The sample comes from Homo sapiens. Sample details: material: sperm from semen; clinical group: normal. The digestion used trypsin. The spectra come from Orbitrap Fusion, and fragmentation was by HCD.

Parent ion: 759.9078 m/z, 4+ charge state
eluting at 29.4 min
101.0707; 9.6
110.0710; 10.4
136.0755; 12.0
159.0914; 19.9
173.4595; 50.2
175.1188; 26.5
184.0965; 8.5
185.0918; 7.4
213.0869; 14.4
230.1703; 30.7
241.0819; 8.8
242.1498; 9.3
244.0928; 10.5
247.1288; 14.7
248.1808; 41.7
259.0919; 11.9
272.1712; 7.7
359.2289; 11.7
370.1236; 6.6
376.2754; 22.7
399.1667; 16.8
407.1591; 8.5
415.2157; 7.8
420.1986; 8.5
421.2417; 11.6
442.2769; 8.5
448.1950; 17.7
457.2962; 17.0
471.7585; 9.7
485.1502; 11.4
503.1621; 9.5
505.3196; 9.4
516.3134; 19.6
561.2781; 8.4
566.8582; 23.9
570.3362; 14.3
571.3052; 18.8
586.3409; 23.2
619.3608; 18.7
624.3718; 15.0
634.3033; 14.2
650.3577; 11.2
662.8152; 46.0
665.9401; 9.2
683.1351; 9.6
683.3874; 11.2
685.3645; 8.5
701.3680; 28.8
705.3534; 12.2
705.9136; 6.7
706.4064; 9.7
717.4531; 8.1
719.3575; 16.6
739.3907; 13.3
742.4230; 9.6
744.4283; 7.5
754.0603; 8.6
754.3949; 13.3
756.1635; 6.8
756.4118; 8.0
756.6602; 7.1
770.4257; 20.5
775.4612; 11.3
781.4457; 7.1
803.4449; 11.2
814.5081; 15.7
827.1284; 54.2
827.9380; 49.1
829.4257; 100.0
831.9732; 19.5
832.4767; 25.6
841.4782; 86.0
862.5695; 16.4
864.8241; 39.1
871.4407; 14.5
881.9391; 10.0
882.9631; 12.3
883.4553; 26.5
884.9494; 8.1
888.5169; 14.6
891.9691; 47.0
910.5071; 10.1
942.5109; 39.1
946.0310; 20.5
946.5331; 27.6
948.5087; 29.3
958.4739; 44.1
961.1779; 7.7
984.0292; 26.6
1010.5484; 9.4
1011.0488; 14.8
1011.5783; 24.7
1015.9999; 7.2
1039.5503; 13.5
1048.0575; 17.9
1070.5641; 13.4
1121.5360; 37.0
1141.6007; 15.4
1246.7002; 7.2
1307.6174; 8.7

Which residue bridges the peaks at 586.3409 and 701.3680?
A residue mass of 115.0269, that of aspartate (D), matches the observed gap of 115.0271.

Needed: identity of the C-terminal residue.
K, that is, lysine.

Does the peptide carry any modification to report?
Yes, as follows: a TMT 6/10/11-plex tag on the N-terminus, a TMT 6/10/11-plex tag on K15 and a TMT 6/10/11-plex tag on K20.

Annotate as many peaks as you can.
376.28 -> y1 +K(+229.16), 505.32 -> y2 +E, 619.36 -> y3 +N, 566.86 -> y6++ +K(+229.16)GV, 624.37 -> y7++ +D, 770.43 -> y9++ +EY, 827.94 -> y10++ +D, 891.97 -> y11++ +Q, 948.51 -> y12++ +L, 984.03 -> y13++ +A, 1048.06 -> y14++ +Q, 457.30 -> b2 +(+229.16)-QV, 586.34 -> b3 +E, 701.37 -> b4 +D, 829.43 -> b5 +Q, 942.51 -> b6 +I, 1070.56 -> b7 +Q, 1141.60 -> b8 +A, 882.96 -> y11-H2O++, 883.46 -> y11-NH3++, 1039.55 -> y14-NH3++, 101.07 -> immonium Q, 136.08 -> immonium Y, 230.17 -> intact tag

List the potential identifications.
(+229.16)-QVEDQIQALQDEYDK(+229.16)GVNEK(+229.16) (99%)